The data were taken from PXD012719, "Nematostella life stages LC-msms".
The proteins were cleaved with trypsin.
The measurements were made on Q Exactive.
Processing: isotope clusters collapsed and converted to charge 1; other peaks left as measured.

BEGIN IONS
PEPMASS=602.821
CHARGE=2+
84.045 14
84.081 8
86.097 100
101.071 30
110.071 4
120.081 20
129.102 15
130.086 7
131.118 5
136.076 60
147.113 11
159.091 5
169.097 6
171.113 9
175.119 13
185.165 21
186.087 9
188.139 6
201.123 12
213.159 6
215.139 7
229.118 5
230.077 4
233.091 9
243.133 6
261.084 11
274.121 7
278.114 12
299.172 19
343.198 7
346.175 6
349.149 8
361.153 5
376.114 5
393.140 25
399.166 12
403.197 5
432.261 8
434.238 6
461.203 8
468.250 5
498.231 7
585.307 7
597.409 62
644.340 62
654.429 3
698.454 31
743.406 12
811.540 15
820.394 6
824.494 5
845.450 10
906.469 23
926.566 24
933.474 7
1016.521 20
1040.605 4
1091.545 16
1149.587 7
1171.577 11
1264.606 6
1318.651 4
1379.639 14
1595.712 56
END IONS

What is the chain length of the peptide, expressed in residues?
Peptide length = 10 residues.

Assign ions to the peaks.
86.097 is imm. L/I | 644.340 is y5 | 136.076 is imm. Y | 101.071 is imm. Q | 906.469 is y7 | 1016.521 is y8-H2O | 299.172 is b3 | 1091.545 is y9 | 129.102 is y1-H2O | 84.045 is imm. Q-NH3 | 743.406 is y6 | 399.166 is int(PDW) | 147.113 is y1 | 171.113 is b2 | 432.261 is y3 | 84.081 is imm. K-NH3 | 349.149 is int(GQY) | 498.231 is int(VPDW) | 130.086 is y1-NH3 | 159.091 is imm. W

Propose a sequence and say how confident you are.
IGQYVPDWVK
P(correct): 99%

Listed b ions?
b2 and b3.

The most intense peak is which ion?
The signal at m/z 86.097 is annotated imm. L/I: the immonium ion of leucine or isoleucine.

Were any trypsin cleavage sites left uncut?
No missed sites.